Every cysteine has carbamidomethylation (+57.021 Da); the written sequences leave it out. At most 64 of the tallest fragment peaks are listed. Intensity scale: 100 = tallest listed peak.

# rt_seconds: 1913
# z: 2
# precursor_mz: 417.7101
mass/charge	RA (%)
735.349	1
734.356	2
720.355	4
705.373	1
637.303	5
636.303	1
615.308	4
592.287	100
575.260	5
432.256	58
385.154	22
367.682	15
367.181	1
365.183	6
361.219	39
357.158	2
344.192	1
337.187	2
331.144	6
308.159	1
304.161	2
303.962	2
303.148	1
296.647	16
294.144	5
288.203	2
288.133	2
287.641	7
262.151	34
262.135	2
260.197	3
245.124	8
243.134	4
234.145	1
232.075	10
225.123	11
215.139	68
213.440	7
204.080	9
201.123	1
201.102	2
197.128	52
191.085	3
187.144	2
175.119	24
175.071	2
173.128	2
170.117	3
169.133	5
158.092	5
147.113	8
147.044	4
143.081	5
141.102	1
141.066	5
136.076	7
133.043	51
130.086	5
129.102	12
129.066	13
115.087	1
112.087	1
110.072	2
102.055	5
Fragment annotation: 175.119 y1+; 262.151 y2+; 361.219 y3+; 432.256 y4+; 592.287 y5+; 296.647 y5++; 705.373 y6+; 243.134 b2+; 158.092 y1-NH3+; 245.124 y2-NH3+; 344.192 y3-NH3+; 575.260 y5-NH3+; 287.641 y5-H2O++; 288.133 y5-NH3++; 225.123 b2-H2O+; 385.154 b3-H2O+; 102.055 a1+; 215.139 a2+; 204.080 int(CA-CO); 232.075 int(CA); 331.144 int(CAV); 112.087 immonium R-NH3; 133.043 immonium C(cam)
Candidate: EICAVSR, probability 99%
Monoisotopic mass: 833.4065 Da
Mass error: -1.1 ppm
Share of listed intensity explained: 70%
Bond coverage: 6 of 6
Protein: Transcription initiation factor IIB (Gtf2b, P62915)
Neutral mass: 833.406 Da
Order not fixed by the main ion series: none

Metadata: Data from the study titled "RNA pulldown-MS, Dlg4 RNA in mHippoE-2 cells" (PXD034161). Species of origin: Mus musculus. The sample: strain: mHippoE-2; material: hippocampal cell line lysate; extract: RNA pulldown, streptavidin-agarose, biotin elution. The proteins had been digested by trypsin. Source instrument: Q Exactive HF.